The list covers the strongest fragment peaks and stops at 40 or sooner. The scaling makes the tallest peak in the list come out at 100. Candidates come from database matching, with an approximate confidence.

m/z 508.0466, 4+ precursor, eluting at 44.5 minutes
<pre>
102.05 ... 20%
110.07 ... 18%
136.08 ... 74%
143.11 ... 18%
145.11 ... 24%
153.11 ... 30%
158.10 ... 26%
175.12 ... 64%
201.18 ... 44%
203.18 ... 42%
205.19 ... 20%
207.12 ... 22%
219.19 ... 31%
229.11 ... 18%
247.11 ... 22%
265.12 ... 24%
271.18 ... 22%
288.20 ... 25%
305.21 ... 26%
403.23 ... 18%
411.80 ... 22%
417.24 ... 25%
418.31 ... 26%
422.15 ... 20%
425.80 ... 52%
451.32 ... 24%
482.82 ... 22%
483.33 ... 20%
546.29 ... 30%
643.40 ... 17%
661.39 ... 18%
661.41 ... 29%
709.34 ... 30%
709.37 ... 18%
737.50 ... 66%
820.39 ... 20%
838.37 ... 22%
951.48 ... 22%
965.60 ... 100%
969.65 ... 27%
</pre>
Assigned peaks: y1 +R = 175.12; y2 +L = 288.20; y3 +E = 417.24; y4 +E = 546.29; y5 +Y = 709.34; y7 +LE = 951.48; b2^2 +(itraq8)-LK(itraq8) = 425.80; b3 +D = 965.60; y2-NH3 = 271.18; y6-H2O = 820.39; internal-K(itraq8)DI = 661.41; immonium E = 102.05; immonium Y = 136.08; intact tag = 305.21
Assignment: (itraq8)-LK(itraq8)DILEYEELR
Probability: 0.99
Chemical formula: C78[13C]14H153N21[15N]2O27; Bond coverage: 8 of 10; Observed mass: 2028.157 Da; Order not shown by the fragments: L1-K2, L5-E6

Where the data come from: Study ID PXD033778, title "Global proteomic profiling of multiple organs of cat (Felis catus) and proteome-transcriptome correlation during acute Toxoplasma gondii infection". Source species: Felis catus. Experimental condition: time: 7 days post-infection. Cleavage enzyme: trypsin. The instrument used was TripleTOF 5600.